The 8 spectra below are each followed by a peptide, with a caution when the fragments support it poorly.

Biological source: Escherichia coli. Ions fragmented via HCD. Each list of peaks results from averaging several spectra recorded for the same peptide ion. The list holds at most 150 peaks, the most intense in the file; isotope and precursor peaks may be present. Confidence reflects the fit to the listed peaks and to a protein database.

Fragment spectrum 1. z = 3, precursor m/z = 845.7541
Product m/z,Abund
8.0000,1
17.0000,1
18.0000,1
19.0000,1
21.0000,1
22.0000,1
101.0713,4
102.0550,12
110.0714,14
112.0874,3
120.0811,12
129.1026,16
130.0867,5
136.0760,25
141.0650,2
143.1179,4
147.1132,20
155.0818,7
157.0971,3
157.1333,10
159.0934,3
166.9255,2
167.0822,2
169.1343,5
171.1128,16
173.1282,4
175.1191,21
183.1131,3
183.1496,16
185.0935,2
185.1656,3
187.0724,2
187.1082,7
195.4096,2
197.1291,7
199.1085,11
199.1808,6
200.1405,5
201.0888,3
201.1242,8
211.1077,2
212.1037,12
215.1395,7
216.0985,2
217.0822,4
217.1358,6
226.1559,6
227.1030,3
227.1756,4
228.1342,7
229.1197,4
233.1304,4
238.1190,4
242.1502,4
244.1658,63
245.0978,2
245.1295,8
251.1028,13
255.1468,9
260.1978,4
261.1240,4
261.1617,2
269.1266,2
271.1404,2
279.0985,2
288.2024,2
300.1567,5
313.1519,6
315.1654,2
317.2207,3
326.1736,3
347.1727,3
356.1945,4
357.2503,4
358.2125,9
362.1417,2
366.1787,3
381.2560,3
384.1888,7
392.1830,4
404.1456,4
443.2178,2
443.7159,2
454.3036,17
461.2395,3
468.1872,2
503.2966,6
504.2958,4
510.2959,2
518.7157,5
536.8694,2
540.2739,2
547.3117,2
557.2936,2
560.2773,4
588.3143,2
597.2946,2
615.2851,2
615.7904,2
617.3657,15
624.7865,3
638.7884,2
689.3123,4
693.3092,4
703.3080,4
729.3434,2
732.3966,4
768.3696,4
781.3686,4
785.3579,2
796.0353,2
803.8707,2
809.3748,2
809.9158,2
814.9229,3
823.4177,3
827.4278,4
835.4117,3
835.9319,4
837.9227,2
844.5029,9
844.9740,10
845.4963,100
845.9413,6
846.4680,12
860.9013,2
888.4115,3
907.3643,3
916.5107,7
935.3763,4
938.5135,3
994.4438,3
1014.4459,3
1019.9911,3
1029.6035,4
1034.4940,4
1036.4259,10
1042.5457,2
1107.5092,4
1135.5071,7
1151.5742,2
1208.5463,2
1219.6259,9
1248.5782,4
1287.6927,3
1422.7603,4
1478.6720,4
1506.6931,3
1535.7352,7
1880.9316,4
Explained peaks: 147.1132 (y1+ +K) | 244.1658 (y2+ +P) | 357.2503 (y3+ +L) | 454.3036 (y4+ +P) | 617.3657 (y5+ +Y) | 732.3966 (y6+ +D) | 916.5107 (y8+ +AL) | 1029.6035 (y9+ +L) | 1287.6927 (y11+ +EE) | 199.1085 (b2+ +TP) | 313.1519 (b4+ +GG) | 384.1888 (b5+ +A) | 1036.4259 (b11+) | 1248.5782 (b13+ +VL) | 129.1026 (y1-H2O+) | 130.0867 (y1-NH3+) | 226.1559 (y2-H2O+) | 238.1190 (b3-H2O+) | 366.1787 (b5-H2O+) | 171.1128 (a2+) | 228.1342 (a3+) | 356.1945 (a5+) | 212.1037 (internal PGG) | 300.1567 (internal ALD) | 392.1830 (internal LDY) | 443.2178 (internal EELA) | 102.0550 (imm. E) | 136.0760 (imm. Y)
Sequence: TPGGAPSTSEEVLEELALDYPLPK with a sodium ion in place of a proton (+21.982 Da); the site is not settled
Confidence: confident, 99%
Organism: Escherichia coli

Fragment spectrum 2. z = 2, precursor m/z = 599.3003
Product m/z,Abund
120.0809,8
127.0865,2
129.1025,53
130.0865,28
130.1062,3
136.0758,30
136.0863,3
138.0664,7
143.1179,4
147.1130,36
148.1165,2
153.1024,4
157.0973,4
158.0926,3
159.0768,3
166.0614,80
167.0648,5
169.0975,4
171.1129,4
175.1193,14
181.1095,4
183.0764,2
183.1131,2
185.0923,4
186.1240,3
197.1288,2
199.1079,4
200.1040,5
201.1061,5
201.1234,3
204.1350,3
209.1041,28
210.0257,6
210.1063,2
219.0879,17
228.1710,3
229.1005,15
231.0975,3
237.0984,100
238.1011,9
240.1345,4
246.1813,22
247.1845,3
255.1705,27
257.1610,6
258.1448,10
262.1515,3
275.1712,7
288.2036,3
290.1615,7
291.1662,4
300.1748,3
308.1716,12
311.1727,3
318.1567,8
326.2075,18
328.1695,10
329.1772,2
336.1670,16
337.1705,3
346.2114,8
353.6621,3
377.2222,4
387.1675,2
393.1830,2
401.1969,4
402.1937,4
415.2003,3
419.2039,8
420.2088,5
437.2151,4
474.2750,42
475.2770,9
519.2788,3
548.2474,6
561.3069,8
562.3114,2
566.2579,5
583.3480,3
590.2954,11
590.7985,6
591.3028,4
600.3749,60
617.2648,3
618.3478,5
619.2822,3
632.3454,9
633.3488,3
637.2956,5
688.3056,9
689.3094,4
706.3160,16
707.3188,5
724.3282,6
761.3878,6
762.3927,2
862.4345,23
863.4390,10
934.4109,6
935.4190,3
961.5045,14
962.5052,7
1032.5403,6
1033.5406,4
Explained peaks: 147.1130 (y1+ +K) | 246.1813 (y2+ +V) | 377.2222 (y3+ +M) | 474.2750 (y4+ +P) | 561.3069 (y5+ +S) | 632.3454 (y6+ +A) | 761.3878 (y7+ +E) | 862.4345 (y8+ +T) | 961.5045 (y9+ +V) | 1032.5403 (y10+ +A) | 166.0614 (b1+ +(+27.99)-H) | 237.0984 (b2+ +A) | 336.1670 (b3+ +V) | 437.2151 (b4+ +T) | 566.2579 (b5+ +E) | 637.2956 (b6+ +A) | 724.3282 (b7+ +S) | 129.1025 (y1-H2O+) | 130.0865 (y1-NH3+) | 228.1710 (y2-H2O+) | 219.0879 (b2-H2O+) | 318.1567 (b3-H2O+) | 419.2039 (b4-H2O+) | 548.2474 (b5-H2O+) | 619.2822 (b6-H2O+) | 706.3160 (b7-H2O+) | 353.6621 (b7-H2O++) | 934.4109 (b9-H2O+) | 138.0664 (a1+) | 209.1041 (a2+) | 308.1716 (a3+) | 590.2954 (parent-H2O++) | 143.1179 (internal AV-CO) | 157.0973 (internal SP-CO) | 159.0768 (internal AS) | 171.1129 (internal AV) | 183.1131 (internal VT-H2O) | 185.0923 (internal SP) | 201.1061 (internal PM-CO) | 201.1234 (internal VT) | 229.1005 (internal PM) | 231.0975 (internal TE) | 328.1695 (internal PMV) | 387.1675 (internal ASPM) | 401.1969 (internal AVTE) | 415.2003 (internal SPMV) | 130.1062 (y1-H2O+ isotope) | 148.1165 (y1+ isotope) | 167.0648 (b1+ isotope) | 210.1063 (a2+ isotope) | 238.1011 (b2+ isotope) | 247.1845 (y2+ isotope) | 329.1772 (internal PMV isotope) | 337.1705 (b3+ isotope) | 475.2770 (y4+ isotope) | 562.3114 (y5+ isotope) | 590.7985 (parent-H2O++ isotope) | 591.3028 (parent-H2O++ 2nd isotope) | 633.3488 (y6+ isotope) | 707.3188 (b7-H2O+ isotope) | 762.3927 (y7+ isotope) | 863.4390 (y8+ isotope) | 935.4190 (b9-H2O+ isotope) | 962.5052 (y9+ isotope) | 1033.5406 (y10+ isotope)
Sequence: (+27.99)-HAVTEASPMVK
Confidence: confident, 99%
Matched intensity: 71%; Cleavages seen: 10 of 10; Organism: Escherichia coli

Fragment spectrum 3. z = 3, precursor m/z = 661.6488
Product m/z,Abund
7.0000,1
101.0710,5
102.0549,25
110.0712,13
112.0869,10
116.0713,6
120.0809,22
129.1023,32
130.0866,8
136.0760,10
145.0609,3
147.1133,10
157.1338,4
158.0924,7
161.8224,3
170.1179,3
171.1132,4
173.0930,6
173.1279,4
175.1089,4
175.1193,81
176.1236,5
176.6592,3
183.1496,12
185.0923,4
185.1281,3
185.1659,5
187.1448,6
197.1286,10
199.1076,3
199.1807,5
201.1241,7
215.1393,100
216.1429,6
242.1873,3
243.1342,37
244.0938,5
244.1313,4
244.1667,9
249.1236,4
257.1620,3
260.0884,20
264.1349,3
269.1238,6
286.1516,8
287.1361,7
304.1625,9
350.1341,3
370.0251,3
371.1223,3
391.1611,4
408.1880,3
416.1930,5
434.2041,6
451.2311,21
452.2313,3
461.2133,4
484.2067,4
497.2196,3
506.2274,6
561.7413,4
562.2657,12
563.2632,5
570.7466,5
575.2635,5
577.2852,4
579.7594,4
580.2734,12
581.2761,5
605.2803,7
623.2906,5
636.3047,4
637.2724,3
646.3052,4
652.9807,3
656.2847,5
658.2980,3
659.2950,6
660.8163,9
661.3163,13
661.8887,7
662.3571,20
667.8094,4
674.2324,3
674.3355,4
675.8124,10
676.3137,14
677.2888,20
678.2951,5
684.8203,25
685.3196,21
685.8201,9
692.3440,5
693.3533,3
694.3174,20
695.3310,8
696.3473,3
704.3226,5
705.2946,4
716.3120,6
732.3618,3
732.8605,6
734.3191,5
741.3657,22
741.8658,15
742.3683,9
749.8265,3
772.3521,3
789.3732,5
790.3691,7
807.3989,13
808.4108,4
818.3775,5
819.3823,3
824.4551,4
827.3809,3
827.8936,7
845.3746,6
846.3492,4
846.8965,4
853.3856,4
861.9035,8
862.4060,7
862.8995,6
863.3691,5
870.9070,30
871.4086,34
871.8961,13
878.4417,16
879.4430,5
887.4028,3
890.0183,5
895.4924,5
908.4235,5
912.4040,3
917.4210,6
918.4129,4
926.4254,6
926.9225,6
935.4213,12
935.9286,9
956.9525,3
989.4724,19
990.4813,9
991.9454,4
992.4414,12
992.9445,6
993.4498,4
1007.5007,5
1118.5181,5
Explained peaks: 175.1193 (y1+ +R) | 304.1625 (y2+ +E) | 451.2311 (y3+ +F) | 580.2734 (y4+ +E) | 694.3174 (y5+ +N) | 807.3989 (y6+ +L) | 878.4417 (y7+ +A) | 579.7594 (y9++ +EE(+21.98)) | 636.3047 (y10++ +L) | 684.8203 (y11++ +P) | 741.3657 (y12++ +L) | 870.9070 (y15++ +SGD) | 935.4213 (y16++ +E) | 243.1342 (b2+ +LE) | 158.0924 (y1-NH3+) | 286.1516 (y2-H2O+) | 287.1361 (y2-NH3+) | 434.2041 (y3-NH3+) | 562.2657 (y4-H2O+) | 676.3137 (y5-H2O+) | 677.2888 (y5-NH3+) | 790.3691 (y6-NH3+) | 506.2274 (y8-H2O++) | 570.7466 (y9-H2O++) | 675.8124 (y11-H2O++) | 732.3618 (y12-H2O++) | 732.8605 (y12-NH3++) | 818.3775 (y14-H2O++) | 861.9035 (y15-H2O++) | 926.4254 (y16-H2O++) | 484.2067 (b5-H2O+) | 215.1393 (a2+) | 145.0609 (internal SG) | 157.1338 (internal AL-CO) | 185.1281 (internal AL) | 244.0938 (internal NE) | 260.0884 (internal SGD) | 391.1611 (internal NEF) | 102.0549 (imm. E) | 112.0869 (imm. R-NH3) | 120.0809 (imm. F) | 176.1236 (y1+ isotope) | 216.1429 (a2+ isotope) | 452.2313 (y3+ isotope) | 563.2632 (y4-H2O+ isotope) | 581.2761 (y4+ isotope) | 678.2951 (y5-NH3+ isotope) | 685.3196 (y11++ isotope) | 685.8201 (y11++ 2nd isotope) | 695.3310 (y5+ isotope) | 741.8658 (y12++ isotope) | 742.3683 (y12++ 2nd isotope) | 808.4108 (y6+ isotope) | 862.4060 (y15-H2O++ isotope) | 862.8995 (y15-H2O++ 2nd isotope) | 871.4086 (y15++ isotope) | 871.8961 (y15++ 2nd isotope) | 879.4430 (y7+ isotope) | 926.9225 (y16-H2O++ isotope) | 935.9286 (y16++ isotope)
Sequence: LESGDLPLEEALNEFER + a sodium ion in place of a proton (+21.982 Da) (site open)
Confidence: confident, 98%
Organism: Escherichia coli

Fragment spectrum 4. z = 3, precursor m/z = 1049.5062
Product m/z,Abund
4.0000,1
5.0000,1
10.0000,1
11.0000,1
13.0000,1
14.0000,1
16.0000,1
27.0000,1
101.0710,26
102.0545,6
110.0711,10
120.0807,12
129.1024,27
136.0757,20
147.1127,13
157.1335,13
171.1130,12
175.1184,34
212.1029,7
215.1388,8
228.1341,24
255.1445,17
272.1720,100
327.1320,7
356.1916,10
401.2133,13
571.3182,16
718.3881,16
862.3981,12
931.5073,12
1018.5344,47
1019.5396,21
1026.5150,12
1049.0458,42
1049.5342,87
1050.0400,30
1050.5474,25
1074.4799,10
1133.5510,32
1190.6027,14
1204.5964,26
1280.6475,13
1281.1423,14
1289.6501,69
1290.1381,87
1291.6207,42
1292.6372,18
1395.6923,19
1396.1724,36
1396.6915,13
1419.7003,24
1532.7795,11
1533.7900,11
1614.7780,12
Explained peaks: 175.1184 (y1+ +R) | 272.1720 (y2+ +P) | 401.2133 (y3+ +E) | 571.3182 (y5+ +GI) | 718.3881 (y6+ +F) | 931.5073 (y9+ +AAA) | 1018.5344 (y10+ +S) | 1133.5510 (y11+ +D) | 1204.5964 (y12+ +A) | 1291.6207 (y13+ +S) | 1419.7003 (y14+ +Q) | 1532.7795 (y15+ +I) | 1614.7780 (b15+) | 255.1445 (y2-NH3+) | 157.1335 (a2+) | 171.1130 (internal GI) | 212.1029 (internal NP) | 228.1341 (internal IN) | 327.1320 (internal NPD) | 101.0710 (imm. Q) | 102.0545 (imm. E) | 120.0807 (imm. F) | 1019.5396 (y10+ isotope) | 1292.6372 (y13+ isotope) | 1533.7900 (y15+ isotope)
Sequence: AINPDPTAE(+79.97)QLAEIAIQSADSAAAFGIEPR
Confidence: probable, 90%
Matched intensity: 50%; Cleavages seen: 12 of 29; Organism: Escherichia coli

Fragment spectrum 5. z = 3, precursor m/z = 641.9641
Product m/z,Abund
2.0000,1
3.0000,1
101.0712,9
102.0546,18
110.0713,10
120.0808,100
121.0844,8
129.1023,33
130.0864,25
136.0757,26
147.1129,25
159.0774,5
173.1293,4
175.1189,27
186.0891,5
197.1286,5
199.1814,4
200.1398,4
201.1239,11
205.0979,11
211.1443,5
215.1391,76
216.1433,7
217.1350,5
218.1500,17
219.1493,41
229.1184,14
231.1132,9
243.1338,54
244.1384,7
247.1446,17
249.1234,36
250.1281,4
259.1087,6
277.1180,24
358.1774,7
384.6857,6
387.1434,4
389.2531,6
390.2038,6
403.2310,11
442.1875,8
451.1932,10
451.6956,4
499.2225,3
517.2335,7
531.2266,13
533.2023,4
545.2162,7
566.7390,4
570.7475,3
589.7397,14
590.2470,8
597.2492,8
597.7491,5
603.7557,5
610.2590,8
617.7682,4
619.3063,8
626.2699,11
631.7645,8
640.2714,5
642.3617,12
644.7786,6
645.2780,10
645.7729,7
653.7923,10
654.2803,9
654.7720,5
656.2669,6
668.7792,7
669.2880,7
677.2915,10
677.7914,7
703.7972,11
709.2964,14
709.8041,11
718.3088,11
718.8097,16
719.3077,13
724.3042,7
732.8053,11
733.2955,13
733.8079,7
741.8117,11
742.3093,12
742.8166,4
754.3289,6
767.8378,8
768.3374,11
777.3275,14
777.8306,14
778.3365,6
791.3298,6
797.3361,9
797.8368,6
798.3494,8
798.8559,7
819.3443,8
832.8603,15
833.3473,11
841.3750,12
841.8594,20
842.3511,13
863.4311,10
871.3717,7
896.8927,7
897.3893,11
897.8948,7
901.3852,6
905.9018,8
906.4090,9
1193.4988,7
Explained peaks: 147.1129 (y1+ +K) | 218.1500 (y2+ +A) | 403.2310 (y4+ +GQ) | 901.3852 (y8+) | 451.1932 (y8++) | 1193.4988 (y10+ +YE) | 597.2492 (y10++) | 653.7923 (y11++ +I) | 718.3088 (y12++ +E) | 767.8378 (y13++ +V) | 841.3750 (y14++ +F) | 905.9018 (y15++ +E) | 243.1338 (b2+ +IE) | 390.2038 (b3+ +F) | 129.1023 (y1-H2O+) | 130.0864 (y1-NH3+) | 200.1398 (y2-H2O+) | 201.1239 (y2-NH3+) | 442.1875 (y8-H2O++) | 644.7786 (y11-H2O++) | 645.2780 (y11-NH3++) | 709.2964 (y12-H2O++) | 832.8603 (y14-NH3++) | 896.8927 (y15-H2O++) | 897.3893 (y15-NH3++) | 215.1391 (a2+) | 186.0891 (internal GQ) | 219.1493 (internal FV-CO) | 229.1184 (internal VE) | 247.1446 (internal FV) | 249.1234 (internal EF-CO) | 259.1087 (internal EF-H2O) | 277.1180 (internal EF) | 101.0712 (imm. Q) | 102.0546 (imm. E) | 120.0808 (imm. F) | 136.0757 (imm. Y) | 121.0844 (imm. F isotope) | 216.1433 (a2+ isotope) | 244.1384 (b2+ isotope) | 250.1281 (internal EF-CO isotope) | 451.6956 (y8++ isotope) | 597.7491 (y10++ isotope) | 645.7729 (y11-NH3++ isotope) | 709.8041 (y12-H2O++ isotope) | 718.8097 (y12++ isotope) | 719.3077 (y12++ 2nd isotope) | 768.3374 (y13++ isotope) | 897.8948 (y15-NH3++ isotope) | 906.4090 (y15++ isotope)
Sequence: IEFVEIYEPFSEGQAK + a potassium ion in place of a proton (+37.956 Da) (site open)
Confidence: confident, 99%
Organism: Escherichia coli

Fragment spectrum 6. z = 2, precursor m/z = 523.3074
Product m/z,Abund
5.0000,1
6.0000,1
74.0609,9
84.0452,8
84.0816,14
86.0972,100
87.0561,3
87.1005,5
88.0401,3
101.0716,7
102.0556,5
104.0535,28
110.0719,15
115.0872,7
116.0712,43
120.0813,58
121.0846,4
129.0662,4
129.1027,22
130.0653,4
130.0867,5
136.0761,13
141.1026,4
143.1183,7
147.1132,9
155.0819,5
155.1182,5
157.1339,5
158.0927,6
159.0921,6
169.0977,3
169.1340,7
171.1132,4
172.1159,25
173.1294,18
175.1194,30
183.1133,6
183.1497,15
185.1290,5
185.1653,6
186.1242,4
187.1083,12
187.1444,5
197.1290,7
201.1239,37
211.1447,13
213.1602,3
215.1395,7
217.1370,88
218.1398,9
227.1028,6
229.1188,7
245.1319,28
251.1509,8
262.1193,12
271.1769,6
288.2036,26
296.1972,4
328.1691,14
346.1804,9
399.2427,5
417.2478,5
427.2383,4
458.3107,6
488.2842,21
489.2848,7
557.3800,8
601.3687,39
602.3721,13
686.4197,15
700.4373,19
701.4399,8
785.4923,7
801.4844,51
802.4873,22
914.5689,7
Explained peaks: 175.1194 (y1+ +R) | 288.2036 (y2+ +I) | 417.2478 (y3+ +E) | 488.2842 (y4+ +A) | 601.3687 (y5+ +I) | 700.4373 (y6+ +V) | 801.4844 (y7+ +T) | 914.5689 (y8+ +I) | 245.1319 (b2+ +MI) | 346.1804 (b3+ +T) | 158.0927 (y1-NH3+) | 271.1769 (y2-NH3+) | 399.2427 (y3-H2O+) | 328.1691 (b3-H2O+) | 427.2383 (b4-H2O+) | 217.1370 (a2+) | 157.1339 (internal IA-CO) | 173.1294 (internal TV-CO) | 183.1133 (internal TV-H2O) | 185.1290 (internal IA) | 185.1653 (internal VI-CO) | 187.1444 (internal IT-CO) | 197.1290 (internal IT-H2O) | 201.1239 (internal TV) | 213.1602 (internal VI) | 215.1395 (internal IT) | 74.0609 (imm. T) | 84.0452 (imm. E-H2O) | 86.0972 (imm. L/I) | 102.0556 (imm. E) | 104.0535 (imm. M) | 87.1005 (imm. L/I isotope) | 218.1398 (a2+ isotope) | 489.2848 (y4+ isotope) | 602.3721 (y5+ isotope) | 701.4399 (y6+ isotope) | 802.4873 (y7+ isotope)
Sequence: MITVIAEIR
Confidence: likely, 70%
Competing matches: MLTVIAEIR (unlikely, 30%)

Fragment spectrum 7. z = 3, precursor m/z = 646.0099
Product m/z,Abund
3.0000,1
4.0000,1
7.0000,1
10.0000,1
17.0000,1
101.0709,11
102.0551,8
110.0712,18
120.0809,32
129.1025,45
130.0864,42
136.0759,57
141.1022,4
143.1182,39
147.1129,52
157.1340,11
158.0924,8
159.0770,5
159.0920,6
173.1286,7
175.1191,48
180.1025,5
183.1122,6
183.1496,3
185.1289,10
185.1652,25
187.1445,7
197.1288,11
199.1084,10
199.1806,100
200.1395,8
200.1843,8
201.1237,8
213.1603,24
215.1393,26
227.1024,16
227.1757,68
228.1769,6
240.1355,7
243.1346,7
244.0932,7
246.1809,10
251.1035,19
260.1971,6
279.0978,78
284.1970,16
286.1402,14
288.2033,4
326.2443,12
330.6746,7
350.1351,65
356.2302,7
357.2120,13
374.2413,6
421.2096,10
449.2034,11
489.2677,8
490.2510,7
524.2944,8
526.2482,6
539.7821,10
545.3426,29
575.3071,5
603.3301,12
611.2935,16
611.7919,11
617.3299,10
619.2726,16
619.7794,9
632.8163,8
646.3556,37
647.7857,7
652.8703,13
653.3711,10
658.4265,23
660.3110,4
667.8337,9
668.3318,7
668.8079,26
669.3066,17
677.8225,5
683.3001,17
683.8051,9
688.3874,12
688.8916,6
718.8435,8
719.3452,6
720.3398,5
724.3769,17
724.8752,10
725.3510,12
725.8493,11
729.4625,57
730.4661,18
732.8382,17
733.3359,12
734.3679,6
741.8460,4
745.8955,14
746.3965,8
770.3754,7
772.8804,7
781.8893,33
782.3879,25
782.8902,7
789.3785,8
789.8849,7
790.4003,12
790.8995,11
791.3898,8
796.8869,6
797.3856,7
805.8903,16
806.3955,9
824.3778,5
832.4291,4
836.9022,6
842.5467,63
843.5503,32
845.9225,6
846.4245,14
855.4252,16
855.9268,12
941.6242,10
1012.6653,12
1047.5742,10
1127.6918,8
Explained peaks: 147.1129 (y1+ +K) | 246.1809 (y2+ +V) | 374.2413 (y3+ +Q) | 489.2677 (y4+ +D) | 770.3754 (y15++) | 805.8903 (y16++ +A) | 855.4252 (y17++ +V) | 227.1757 (b2+ +IL) | 326.2443 (b3+ +V) | 129.1025 (y1-H2O+) | 130.0864 (y1-NH3+) | 356.2302 (y3-H2O+) | 357.2120 (y3-NH3+) | 526.2482 (y10-H2O++) | 796.8869 (y16-H2O++) | 797.3856 (y16-NH3++) | 846.4245 (y17-H2O++) | 199.1806 (a2+) | 284.1970 (internal LVA) | 101.0709 (imm. Q) | 200.1843 (a2+ isotope) | 228.1769 (b2+ isotope) | 806.3955 (y16++ isotope) | 855.9268 (y17++ isotope)
Sequence: ILVAVGNISGIASVDDQVK + a potassium ion in place of a proton (+37.956 Da) (site open)
Confidence: probable, 90%
Organism: Escherichia coli

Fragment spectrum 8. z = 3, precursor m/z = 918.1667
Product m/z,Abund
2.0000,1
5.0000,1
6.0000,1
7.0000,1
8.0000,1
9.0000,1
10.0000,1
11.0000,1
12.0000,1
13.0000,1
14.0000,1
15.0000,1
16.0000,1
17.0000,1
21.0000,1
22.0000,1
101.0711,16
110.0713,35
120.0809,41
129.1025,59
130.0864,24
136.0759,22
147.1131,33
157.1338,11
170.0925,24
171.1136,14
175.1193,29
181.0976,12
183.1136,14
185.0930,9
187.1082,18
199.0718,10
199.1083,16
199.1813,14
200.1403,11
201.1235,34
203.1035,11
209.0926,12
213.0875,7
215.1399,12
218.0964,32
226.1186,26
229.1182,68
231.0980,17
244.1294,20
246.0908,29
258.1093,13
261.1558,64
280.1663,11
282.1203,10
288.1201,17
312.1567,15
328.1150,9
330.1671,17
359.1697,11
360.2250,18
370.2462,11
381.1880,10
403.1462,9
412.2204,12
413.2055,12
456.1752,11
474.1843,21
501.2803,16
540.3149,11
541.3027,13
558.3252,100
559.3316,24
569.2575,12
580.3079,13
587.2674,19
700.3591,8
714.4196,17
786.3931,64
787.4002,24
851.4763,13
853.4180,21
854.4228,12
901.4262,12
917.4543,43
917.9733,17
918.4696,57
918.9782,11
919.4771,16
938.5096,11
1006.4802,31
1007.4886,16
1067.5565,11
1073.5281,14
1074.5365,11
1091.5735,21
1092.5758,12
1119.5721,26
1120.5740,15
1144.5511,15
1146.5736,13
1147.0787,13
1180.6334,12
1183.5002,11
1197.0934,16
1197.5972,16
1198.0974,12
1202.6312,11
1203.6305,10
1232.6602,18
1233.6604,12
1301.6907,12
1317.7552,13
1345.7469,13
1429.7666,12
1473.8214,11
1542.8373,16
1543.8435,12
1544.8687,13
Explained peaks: 147.1131 (y1+ +K) | 261.1558 (y2+ +N) | 360.2250 (y3+ +V) | 558.3252 (y5+ +PT) | 714.4196 (y7+ +GV) | 851.4763 (y8+ +H) | 938.5096 (y9+ +S) | 1067.5565 (y10+ +E) | 1180.6334 (y11+ +L) | 229.1182 (b2+ +ID) | 330.1671 (b3+ +T) | 1006.4802 (b10+) | 1119.5721 (b11+ +I) | 1232.6602 (b12+ +I) | 1345.7469 (b13+ +L) | 1473.8214 (b14+ +Q) | 129.1025 (y1-H2O+) | 130.0864 (y1-NH3+) | 244.1294 (y2-NH3+) | 540.3149 (y5-H2O+) | 541.3027 (y5-NH3+) | 312.1567 (b3-H2O+) | 201.1235 (a2+) | 1091.5735 (a11+) | 1317.7552 (a13+) | 171.1136 (internal LG) | 181.0976 (internal PT-H2O) | 199.1083 (internal PT) | 282.1203 (internal SHG) | 381.1880 (internal SHGV) | 412.2204 (internal PTVN) | 101.0711 (imm. Q) | 110.0713 (imm. H) | 559.3316 (y5+ isotope) | 1007.4886 (b10+ isotope) | 1092.5758 (a11+ isotope) | 1120.5740 (b11+ isotope) | 1233.6604 (b12+ isotope)
Sequence: IDTEGALLGNIILQVLESHGVPTVNK with a sodium ion in place of a proton (+21.982 Da); the site is not settled
Confidence: confident, 99%
Organism: Escherichia coli